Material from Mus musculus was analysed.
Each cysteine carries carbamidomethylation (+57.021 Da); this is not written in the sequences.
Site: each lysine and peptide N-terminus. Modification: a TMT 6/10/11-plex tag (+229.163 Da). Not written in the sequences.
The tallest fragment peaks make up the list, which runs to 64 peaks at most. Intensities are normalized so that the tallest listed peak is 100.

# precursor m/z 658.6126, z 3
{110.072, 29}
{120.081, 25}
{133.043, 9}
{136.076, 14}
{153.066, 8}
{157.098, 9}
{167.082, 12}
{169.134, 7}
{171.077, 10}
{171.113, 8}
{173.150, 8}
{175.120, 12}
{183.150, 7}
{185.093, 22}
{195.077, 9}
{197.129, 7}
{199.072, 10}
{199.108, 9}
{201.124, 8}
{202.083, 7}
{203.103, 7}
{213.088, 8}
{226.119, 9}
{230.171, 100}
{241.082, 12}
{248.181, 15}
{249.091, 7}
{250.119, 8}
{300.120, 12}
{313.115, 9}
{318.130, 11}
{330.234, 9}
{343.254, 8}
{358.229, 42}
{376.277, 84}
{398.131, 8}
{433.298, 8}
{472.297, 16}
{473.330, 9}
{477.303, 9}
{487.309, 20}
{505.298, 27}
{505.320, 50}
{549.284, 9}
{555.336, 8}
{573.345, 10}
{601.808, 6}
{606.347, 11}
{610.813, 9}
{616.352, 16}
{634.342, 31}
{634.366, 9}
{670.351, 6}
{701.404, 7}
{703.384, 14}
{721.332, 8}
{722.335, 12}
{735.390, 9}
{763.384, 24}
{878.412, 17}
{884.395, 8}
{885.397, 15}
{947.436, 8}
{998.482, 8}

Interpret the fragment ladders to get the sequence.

The precursor's neutral mass is 1972.816 Da, given m/z 658.6126 and charge 3+.

y-ion ladder, read starting at the C-terminus, from H2O plus a proton (19.018):
y1 376.277: +357.259 = K(+229.16)
y2 505.320: +129.043 = E
y3 634.366: +129.046 = E
The whole peptide (MH+) lies 1339.46 above the last y ion, matching a gap (residues unknown)

The b ladder begins at 1.007 (a proton) and is read from the N-terminus:
b1 358.229: +357.222 = Q with the terminal +229.16
b2 505.298: +147.069 = F
b3 634.342: +129.044 = E
b4 763.384: +129.042 = E
b5 878.412: +115.028 = D

From b 878.412, y 634.366 and the neutral mass: 462.05 = a gap (residues unknown)

Partial sequence: QFEED<gap 462.05>EEK.

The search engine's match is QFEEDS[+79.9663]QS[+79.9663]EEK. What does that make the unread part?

Gap 462.05 -> S[+79.9663]QS[+79.9663] (462.055)
Peptide mass: 1972.811 Da (calculated).

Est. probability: 99%
Peak labels: immonium F at 120.081 | intact tag at 230.171 | a1 at 330.234 | b1 at 358.229 | y1 at 376.277 | a2 at 477.303 | y2-H2O at 487.309 | b2 at 505.298 | y2 at 505.320 | a3 at 606.347 | y3-H2O at 616.352 | b3 at 634.342 | y3 at 634.366 | y4-H3PO4 at 703.384 | a4 at 735.390 | b4 at 763.384 | b5 at 878.412 | b6-H3PO4 at 947.436